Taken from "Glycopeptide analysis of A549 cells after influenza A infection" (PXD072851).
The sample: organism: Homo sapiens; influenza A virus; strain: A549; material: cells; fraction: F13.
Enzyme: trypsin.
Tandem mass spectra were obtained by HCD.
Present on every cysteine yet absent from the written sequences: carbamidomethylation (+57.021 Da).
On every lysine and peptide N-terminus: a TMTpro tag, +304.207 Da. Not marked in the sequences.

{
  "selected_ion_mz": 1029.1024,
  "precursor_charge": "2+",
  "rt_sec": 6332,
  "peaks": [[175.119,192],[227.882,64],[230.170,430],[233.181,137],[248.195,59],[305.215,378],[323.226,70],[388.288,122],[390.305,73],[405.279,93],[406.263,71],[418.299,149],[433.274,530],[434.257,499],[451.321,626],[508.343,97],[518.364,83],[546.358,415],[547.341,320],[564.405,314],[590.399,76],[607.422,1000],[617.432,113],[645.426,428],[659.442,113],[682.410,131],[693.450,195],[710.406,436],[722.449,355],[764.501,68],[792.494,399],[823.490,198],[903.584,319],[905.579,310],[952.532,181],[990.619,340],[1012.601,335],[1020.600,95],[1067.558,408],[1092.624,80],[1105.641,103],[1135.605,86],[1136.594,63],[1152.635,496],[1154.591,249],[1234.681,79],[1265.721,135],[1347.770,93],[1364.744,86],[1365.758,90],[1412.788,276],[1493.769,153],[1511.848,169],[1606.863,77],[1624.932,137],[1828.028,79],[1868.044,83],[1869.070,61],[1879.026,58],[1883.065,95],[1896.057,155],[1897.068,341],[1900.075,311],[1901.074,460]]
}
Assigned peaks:
* 175.119 = y1
* 607.422 = y2
* 722.449 = y3
* 1152.635 = y7
* 1265.721 = y8
* 1412.788 = y9
* 1511.848 = y10
* 1624.932 = y11
* 433.274 = b1
* 546.358 = b2
* 645.426 = b3
* 792.494 = b4
* 905.579 = b5
* 590.399 = y2-NH3
* 1135.605 = y7-NH3
* 405.279 = a1
* 518.364 = a2
* 617.432 = a3
* 764.501 = a4
* 1020.600 = p-NH3^2
* 305.215 = cleaved tag
Putative IDs:
- QLVFLPFADDKR, near certain, 99%
Mods: only the fixed ones; Elemental formula: C84[13C]14H155N19[15N]4O24; Calculated mass: 2056.1966 Da; Precursor mass error: -3.1 ppm; Bond coverage: 8 of 11; Source protein: X-ray repair cross-complementing protein 6 (XRCC6, P12956); Position in protein: 433-444; Precursor neutral mass: 2056.190 Da; Specificity: one end was not made by the enzyme